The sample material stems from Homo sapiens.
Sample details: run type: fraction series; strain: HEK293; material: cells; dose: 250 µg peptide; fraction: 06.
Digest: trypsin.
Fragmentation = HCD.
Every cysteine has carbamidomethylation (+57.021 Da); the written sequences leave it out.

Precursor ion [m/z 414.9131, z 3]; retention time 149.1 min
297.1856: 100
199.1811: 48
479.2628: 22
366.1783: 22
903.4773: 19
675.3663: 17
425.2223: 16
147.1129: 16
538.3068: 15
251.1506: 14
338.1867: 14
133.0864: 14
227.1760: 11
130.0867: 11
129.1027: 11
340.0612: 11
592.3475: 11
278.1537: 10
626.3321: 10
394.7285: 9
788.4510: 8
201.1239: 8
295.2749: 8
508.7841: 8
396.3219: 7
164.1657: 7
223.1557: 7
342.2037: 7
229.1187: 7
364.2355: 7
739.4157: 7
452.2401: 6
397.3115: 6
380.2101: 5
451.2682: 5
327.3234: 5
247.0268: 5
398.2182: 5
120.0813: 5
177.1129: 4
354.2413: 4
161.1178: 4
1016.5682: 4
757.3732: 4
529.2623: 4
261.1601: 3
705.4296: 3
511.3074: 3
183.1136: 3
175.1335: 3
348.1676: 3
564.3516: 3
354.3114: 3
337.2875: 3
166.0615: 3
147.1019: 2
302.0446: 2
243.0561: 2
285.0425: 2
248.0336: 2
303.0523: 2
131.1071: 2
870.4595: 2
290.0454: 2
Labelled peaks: 199.1811 -> a(2), 479.2628 -> internal LDIH, 366.1783 -> internal DIH, 903.4773 -> y(7), 675.3663 -> y(5), 425.2223 -> y(3), 147.1129 -> y(1), 538.3068 -> y(4), 338.1867 -> y(5)^2, 227.1760 -> b(2), 130.0867 -> y(1)-NH3, 129.1027 -> y(1)-H2O, 278.1537 -> y(2), 394.7285 -> y(6)^2, 788.4510 -> y(6), 508.7841 -> y(8)^2, 342.2037 -> internal LLD, 364.2355 -> internal IHI, 452.2401 -> y(7)^2, 398.2182 -> internal HIF, 120.0813 -> imm F, 1016.5682 -> y(8), 529.2623 -> internal HIFM, 705.4296 -> b(6), 511.3074 -> internal IHIF
Plausible peptides:
#1 ILLDIHIFMK, 99%
Modified residues: none | Elemental formula: C60H99N13O13S | Share of listed intensity explained: 51% | Cleavages seen: 8 of 9 | Observed mass: 1241.717 Da | Order taken from the database: none